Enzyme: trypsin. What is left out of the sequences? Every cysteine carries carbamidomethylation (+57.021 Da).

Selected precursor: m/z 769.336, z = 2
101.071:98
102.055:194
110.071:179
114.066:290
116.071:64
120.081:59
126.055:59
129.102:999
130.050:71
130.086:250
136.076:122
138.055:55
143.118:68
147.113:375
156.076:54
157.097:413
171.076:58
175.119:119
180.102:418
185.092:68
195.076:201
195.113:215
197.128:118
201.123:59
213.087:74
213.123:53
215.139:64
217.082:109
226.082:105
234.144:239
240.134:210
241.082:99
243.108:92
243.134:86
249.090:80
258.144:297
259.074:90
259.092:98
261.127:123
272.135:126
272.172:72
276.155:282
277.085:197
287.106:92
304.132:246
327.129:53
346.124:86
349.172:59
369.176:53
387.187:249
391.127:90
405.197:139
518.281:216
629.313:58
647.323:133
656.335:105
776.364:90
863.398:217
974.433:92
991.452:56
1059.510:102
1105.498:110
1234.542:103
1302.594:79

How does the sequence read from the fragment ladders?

The precursor at m/z 769.336, charge 2+, has a neutral mass of 1536.657 Da.

Reading the y ions from the C-terminus, with water plus a proton (19.018) as the start:
y1 147.113: +128.095 = K
y2 276.155: +129.042 = E
y3 405.197: +129.042 = E
y4 518.281: +113.084 = L/I
y5 647.323: +129.042 = E
y6 776.364: +129.041 = E
y7 863.398: +87.034 = S
y8 991.452: +128.054 = Q
y9 1105.498: +114.046 = N
y10 1234.542: +129.044 = E
What is left from the last y ion to MH+: 303.12 = a gap, perhaps M(+15.99) + R

b-ion ladder, read starting at the N-terminus, from a single proton (1.007):
b 157.097: +156.090 = a gap, perhaps R, or G + V
b 304.132: +147.035 = M(+15.99)

What the steps support is [156.090 Da]M(+15.99)ENQSEELEEK; they leave the rest open. I and L are not distinguished.

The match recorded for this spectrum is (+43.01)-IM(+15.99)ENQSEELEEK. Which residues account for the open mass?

156.090 Da is (+43.01)-I, whose residues add up to 156.090.
Its calculated mass is 1536.661 Da, and the precursor gives 1536.657.

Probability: 90%
Identified fragments: [(129.10, "a1"), (157.10, "b1"), (147.11, "y1"), (258.14, "y2-H2O"), (276.16, "y2"), (130.09, "y1-NH3"), (387.19, "y3-H2O"), (304.13, "b2"), (863.40, "y7"), (518.28, "y4"), (240.13, "b2-CH4SO"), (277.09, "internal M(+15.99)E"), (102.06, "imm. E"), (405.20, "y3"), (647.32, "y5"), (1105.50, "y9"), (217.08, "internal SE"), (1234.54, "y10"), (241.08, "internal EE-H2O"), (101.07, "imm. Q"), (259.09, "internal EE"), (243.11, "internal NQ"), (974.43, "y8-NH3"), (259.07, "internal M(+15.99)E-H2O"), (776.36, "y6"), (391.13, "internal M(+15.99)EN"), (346.12, "internal SEE"), (243.13, "internal EL"), (249.09, "internal M(+15.99)E-CO"), (215.14, "internal EL-CO"), (629.31, "y5-H2O"), (991.45, "y8"), (369.18, "b3-CH4SO")]